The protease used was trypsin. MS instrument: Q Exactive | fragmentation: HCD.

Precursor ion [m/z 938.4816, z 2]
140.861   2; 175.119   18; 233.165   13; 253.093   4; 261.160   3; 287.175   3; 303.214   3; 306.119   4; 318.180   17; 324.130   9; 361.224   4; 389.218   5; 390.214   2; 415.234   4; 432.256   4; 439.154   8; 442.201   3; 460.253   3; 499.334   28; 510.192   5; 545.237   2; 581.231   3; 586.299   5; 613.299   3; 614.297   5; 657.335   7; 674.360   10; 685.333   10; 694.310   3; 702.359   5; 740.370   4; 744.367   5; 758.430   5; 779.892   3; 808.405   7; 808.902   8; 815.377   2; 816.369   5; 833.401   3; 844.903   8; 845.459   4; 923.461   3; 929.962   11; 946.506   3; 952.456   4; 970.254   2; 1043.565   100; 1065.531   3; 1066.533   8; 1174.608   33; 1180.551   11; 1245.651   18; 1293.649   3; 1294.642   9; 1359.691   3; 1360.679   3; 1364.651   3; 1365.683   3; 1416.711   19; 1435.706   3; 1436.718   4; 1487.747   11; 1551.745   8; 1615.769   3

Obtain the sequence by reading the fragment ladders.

Precursor (2+) at m/z 938.4816: neutral mass 1874.949 Da.

y ladder from the C-terminus, baseline water + proton = 19.018:
y1 175.119: +156.101 = R
y2 303.214: +128.095 = K
y4 499.334: +196.120 = perhaps P + V (order unknown)
y6 758.430: +259.096 = perhaps C(+57.02) + V, or M + Q (order unknown)
y7 845.459: +87.029 = S
y8 946.506: +101.047 = T
y9 1043.565: +97.059 = P
y10 1174.608: +131.043 = M
y11 1245.651: +71.043 = A
y12 1359.691: +114.040 = N
y13 1416.711: +57.020 = G
y14 1487.747: +71.036 = A
Difference between MH+ and the last y ion: 388.21 = a gap of unknown composition

The b ions, taken from the N-terminus, build up from a proton (1.007):
b2 261.160: +260.153 = perhaps F + L/I (order unknown)
b3 318.180: +57.020 = G
b4 389.218: +71.038 = A
b5 460.253: +71.035 = A
b(n) 702.359: +242.106 = perhaps N + Q (order unknown)
b(n) 833.401: +131.042 = M

Reading, N- to C-terminus: [gap 260.153]GAAGNAMPTS[gap 259.096][gap 196.120]KR (unresolved stretches are given as masses).

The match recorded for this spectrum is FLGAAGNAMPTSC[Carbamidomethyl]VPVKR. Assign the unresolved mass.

FL accounts for the 260.153 gap (calc. 260.152).
C[Carbamidomethyl]V accounts for the 259.096 gap (calc. 259.099).
PV accounts for the 196.120 gap (calc. 196.121).
Peptide mass: 1874.950 Da (calculated).

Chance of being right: 0.99
Identified fragments: {"y9+": 1043.565, "y10+": 1174.608, "y4+": 499.334, "y13+": 1416.711, "y11+": 1245.651, "y1+": 175.119, "b3+": 318.180, "a2+": 233.165, "y14+": 1487.747, "p-NH3++": 929.962, "a8+": 674.360, "b8-NH3+": 685.333, "y16++ isotope": 808.902, "y16++": 808.405, "b8+": 702.359, "y14++": 744.367, "b9-NH3+": 816.369, "b7-NH3+": 614.297, "y6+": 758.430, "b4+": 389.218, "a5+": 432.256, "a4+": 361.224, "y7+": 845.459, "b9+": 833.401, "y8+": 946.506, "b5+": 460.253, "y12+": 1359.691, "y15++": 779.892, "b2+": 261.160, "y2+": 303.214, "b7-H2O+": 613.299, "b9-H2O+": 815.377, "PTSC[Carbamidomethyl]V internal": 545.237}